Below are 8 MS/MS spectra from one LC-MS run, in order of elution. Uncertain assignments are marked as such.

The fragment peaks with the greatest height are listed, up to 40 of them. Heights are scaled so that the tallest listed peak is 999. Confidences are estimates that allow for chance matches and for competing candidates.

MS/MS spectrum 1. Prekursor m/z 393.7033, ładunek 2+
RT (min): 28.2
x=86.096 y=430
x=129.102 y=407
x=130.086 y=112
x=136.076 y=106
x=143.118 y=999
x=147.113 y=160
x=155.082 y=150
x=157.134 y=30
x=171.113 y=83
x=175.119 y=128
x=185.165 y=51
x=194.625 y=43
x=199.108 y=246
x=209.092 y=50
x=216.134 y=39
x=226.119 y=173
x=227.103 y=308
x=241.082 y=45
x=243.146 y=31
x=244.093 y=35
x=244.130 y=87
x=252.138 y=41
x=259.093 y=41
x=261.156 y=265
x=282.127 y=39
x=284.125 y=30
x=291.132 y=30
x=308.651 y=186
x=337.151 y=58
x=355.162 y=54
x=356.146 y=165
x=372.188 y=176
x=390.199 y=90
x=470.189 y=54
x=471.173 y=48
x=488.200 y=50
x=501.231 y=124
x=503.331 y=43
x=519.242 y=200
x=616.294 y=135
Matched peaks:
a2	143.12
Imm-L/I	86.10
y1-H2O	129.10
PE internal	227.10
y2	261.16
PE-CO internal	199.11
y4	519.24
y5^2	308.65
y3-H2O	372.19
PEE internal	356.15
y1	147.11
y5	616.29
y4-H2O	501.23
y1-NH3	130.09
y3	390.20
y2-NH3	244.13
b2	171.11
PEEN internal	470.19
PE-H2O internal	209.09
EE-H2O internal	241.08
EE internal	259.09
EN internal	244.09
y2-H2O	243.15
Call: GIPEENK
Chance of being right: 0.90
Molecular formula: C33H55N9O13
Cleavages seen: 5 of 6
From protein: Alanine--tRNA ligase (alaS, D5RBP3)
Location: 532-538
Measured neutral mass: 785.392 Da
Order not fixed by the main ion series: G1-I2

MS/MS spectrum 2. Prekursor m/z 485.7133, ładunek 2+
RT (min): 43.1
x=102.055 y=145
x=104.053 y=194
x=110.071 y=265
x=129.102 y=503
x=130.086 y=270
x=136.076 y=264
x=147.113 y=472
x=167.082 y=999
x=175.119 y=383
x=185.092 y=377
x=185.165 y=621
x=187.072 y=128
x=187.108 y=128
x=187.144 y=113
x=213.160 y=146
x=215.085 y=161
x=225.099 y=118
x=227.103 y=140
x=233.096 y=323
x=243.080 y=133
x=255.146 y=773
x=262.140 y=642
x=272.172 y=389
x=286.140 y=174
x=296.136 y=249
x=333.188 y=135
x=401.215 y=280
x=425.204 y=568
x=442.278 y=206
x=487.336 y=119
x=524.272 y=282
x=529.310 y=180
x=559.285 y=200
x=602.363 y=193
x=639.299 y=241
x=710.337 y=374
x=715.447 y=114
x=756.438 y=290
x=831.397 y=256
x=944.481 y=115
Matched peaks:
y2	262.14
y3	425.20
y1-H2O	129.10
y1	147.11
y6	710.34
a2	233.10
y4	524.27
y1-NH3	130.09
Imm-Y	136.08
y5	639.30
Imm-M	104.05
ADV internal	286.14
a1	102.06
b2-H2O	243.08
Call: EMADVYDK
Chance of being right: 0.98
Molecular formula: C41H63N9O16S
Cleavages seen: 6 of 7
From protein: Organic solvent tolerance-like N-terminal domain-containing protein (HMPREF0397_0632, D5RBP7)
Location: 841-848
Measured neutral mass: 969.412 Da
Order not fixed by the main ion series: E1-M2
Another precursor seems to contribute: VIASHIGTNPETGR (3+), giving y1 175.12, b2 213.16, y3 333.19, y5 559.29, y8 831.40, y9 944.48

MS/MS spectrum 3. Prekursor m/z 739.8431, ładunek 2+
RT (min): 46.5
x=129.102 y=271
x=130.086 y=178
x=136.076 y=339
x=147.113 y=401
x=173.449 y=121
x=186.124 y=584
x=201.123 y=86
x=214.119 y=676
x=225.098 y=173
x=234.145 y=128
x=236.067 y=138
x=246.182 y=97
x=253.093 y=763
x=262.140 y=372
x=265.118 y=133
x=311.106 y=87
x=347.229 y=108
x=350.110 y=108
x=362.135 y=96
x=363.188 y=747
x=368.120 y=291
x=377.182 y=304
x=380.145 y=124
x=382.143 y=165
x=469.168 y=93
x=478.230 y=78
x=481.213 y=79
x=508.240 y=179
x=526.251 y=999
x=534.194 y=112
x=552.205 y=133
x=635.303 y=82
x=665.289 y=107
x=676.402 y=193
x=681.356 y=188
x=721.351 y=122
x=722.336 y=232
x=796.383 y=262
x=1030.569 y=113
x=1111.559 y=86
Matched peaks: no ion series assigned
Call: not identified
Measured neutral mass: 1477.672 Da

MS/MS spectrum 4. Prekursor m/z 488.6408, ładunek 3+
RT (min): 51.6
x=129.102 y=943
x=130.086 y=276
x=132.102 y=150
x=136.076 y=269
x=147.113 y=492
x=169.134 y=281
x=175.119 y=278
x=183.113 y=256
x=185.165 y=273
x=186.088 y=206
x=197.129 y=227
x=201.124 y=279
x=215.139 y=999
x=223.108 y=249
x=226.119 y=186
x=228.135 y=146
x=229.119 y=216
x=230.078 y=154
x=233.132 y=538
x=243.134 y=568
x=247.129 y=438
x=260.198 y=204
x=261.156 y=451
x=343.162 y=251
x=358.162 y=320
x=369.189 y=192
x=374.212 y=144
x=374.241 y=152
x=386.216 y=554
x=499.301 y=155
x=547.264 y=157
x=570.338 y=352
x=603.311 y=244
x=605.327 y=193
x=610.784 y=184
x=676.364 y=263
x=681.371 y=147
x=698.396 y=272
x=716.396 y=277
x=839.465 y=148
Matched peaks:
y3	386.22
y5	570.34
y1	175.12
y6	698.40
y3-NH3	369.19
y4	499.30
y6-NH3	681.37
Call: VKKPTIVQAIPNR
Chance of being right: 0.90
Molecular formula: C66H118N20O17
Cleavages seen: 5 of 12
From protein: Autotransporter beta-domain protein (HMPREF0397_1283, D5RDJ8)
Location: 1875-1887
Measured neutral mass: 1462.901 Da
Order not fixed by the main ion series: V1-V7, P11-N12

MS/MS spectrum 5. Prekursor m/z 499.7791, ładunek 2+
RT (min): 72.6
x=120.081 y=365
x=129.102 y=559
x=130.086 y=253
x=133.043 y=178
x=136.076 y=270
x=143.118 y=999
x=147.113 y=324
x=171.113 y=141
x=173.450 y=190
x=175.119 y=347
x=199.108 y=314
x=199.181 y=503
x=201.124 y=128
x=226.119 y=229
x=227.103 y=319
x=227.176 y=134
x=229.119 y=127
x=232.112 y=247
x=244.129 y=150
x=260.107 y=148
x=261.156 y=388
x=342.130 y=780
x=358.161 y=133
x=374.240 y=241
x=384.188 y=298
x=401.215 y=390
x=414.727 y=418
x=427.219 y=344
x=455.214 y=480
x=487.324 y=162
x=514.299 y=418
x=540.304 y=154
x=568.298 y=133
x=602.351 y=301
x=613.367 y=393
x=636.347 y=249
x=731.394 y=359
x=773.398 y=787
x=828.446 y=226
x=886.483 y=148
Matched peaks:
a2	143.12
PED internal	342.13
y1-H2O	129.10
IPED internal	455.21
y7^2	414.73
y2	261.16
y6	731.39
y1	147.11
y5	602.35
y1-NH3	130.09
y3	374.24
y7	828.45
y4	487.32
y2-NH3	244.13
b2	171.11
PEDIL internal	568.30
EDI internal	358.16
Call: GIPEDILNK
Chance of being right: 0.99
Molecular formula: C44H75N11O15
Cleavages seen: 7 of 8
From protein: Putative tRNA (cytidine(34)-2'-O)-methyltransferase (HMPREF0397_1361, D5RDS6)
Location: 104-112
Measured neutral mass: 997.544 Da
Order not fixed by the main ion series: G1-I2

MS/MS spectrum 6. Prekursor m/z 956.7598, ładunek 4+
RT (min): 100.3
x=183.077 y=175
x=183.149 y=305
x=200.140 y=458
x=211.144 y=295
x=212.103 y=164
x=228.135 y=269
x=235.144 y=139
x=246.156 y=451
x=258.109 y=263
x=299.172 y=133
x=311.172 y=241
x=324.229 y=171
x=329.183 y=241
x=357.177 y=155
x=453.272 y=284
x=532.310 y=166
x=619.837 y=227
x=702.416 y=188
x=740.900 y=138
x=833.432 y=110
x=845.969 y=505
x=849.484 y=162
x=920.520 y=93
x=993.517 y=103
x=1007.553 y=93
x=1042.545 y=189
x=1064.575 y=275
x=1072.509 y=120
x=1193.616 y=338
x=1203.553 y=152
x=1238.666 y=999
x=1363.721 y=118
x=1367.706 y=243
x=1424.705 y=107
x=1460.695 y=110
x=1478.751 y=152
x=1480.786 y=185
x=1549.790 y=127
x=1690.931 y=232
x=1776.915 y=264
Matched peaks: no ion series assigned
Call: unassigned
Measured neutral mass: 3823.010 Da

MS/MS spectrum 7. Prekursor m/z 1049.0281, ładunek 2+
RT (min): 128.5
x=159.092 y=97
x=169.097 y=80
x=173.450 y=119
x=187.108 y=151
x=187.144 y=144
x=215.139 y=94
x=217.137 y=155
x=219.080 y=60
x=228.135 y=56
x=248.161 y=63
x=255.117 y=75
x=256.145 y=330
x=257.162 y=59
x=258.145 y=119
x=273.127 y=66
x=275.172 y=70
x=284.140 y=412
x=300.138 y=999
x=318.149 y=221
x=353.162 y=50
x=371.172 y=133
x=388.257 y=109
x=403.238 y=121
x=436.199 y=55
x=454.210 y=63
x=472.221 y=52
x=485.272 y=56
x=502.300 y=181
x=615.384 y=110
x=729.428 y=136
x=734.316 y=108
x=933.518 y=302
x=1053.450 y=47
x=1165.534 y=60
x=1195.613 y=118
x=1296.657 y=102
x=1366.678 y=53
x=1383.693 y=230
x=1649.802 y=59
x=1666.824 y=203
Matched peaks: no ion series assigned
Call: none found
Measured neutral mass: 2096.042 Da

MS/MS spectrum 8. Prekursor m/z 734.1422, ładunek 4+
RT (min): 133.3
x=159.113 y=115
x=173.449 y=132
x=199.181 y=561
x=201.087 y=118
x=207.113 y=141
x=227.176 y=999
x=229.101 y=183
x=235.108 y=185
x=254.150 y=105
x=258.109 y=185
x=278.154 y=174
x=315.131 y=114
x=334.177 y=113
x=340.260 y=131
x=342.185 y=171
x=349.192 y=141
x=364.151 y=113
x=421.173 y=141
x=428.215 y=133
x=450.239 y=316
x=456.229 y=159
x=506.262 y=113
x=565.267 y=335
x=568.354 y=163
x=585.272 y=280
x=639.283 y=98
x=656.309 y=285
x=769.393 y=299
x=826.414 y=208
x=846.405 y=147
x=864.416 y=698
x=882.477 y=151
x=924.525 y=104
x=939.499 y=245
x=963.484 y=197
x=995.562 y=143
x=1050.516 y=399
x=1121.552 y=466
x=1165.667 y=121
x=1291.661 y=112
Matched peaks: no ion series assigned
Call: unidentified
Measured neutral mass: 2932.540 Da
Seems to contain ions of: ILIPMINEAIGIYAEGIASVEGIDTAMK (4+), giving b2 227.18, y2 278.15, b3 340.26, y3 349.19, y4 450.24, y5 565.27, b5 568.35, y8 864.42, b8 924.53, y9 963.48, b9 995.56, y10 1050.52, y11 1121.55, b11 1165.67, y13 1291.66

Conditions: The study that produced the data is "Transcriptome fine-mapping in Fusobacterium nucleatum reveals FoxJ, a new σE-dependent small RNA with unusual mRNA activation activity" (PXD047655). The sample material stems from Fusobacterium nucleatum subsp. nucleatum ATCC 23726. The study maps transcript 5' and 3' ends in Fusobacterium nucleatum and characterises FoxJ, a sigma E-dependent small RNA. Proteomics compared cells overexpressing FoxJ from a plasmid with empty-plasmid controls, by analysis of an excised SDS gel band and by label-free total proteome analysis. Conditions of this sample: strain: ATCC 23726; material: cells; genome: NZ_CP028109.1. For digestion, trypsin was used. Spectra were recorded on Orbitrap Fusion using HCD fragmentation.